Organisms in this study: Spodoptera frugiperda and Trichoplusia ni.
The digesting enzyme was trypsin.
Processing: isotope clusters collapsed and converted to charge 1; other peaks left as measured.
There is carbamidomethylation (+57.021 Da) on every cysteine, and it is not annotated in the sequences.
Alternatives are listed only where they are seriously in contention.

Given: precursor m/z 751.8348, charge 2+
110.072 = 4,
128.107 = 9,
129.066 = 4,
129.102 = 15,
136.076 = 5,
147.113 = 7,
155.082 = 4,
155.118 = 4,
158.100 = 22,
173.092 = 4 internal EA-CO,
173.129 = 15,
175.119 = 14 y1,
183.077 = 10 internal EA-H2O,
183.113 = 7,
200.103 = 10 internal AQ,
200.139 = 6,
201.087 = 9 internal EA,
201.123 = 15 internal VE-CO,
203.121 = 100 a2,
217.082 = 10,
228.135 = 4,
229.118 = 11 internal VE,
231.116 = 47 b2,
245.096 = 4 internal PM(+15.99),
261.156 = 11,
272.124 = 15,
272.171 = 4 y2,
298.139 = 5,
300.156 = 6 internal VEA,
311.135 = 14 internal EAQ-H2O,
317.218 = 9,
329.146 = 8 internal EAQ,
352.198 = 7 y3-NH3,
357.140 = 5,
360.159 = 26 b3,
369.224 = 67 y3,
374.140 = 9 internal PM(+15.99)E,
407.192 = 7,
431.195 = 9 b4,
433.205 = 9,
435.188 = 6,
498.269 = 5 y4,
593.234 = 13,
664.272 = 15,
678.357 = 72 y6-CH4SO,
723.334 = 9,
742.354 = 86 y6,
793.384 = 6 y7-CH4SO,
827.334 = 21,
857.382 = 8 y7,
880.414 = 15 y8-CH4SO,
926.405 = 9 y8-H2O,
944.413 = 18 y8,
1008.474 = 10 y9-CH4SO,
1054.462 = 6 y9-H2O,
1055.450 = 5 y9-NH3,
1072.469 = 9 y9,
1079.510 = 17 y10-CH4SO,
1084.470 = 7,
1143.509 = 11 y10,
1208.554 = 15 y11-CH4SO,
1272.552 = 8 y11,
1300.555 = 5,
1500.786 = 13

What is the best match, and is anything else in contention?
{"MVEAQSDPM(+15.99)EPPR": "99%"}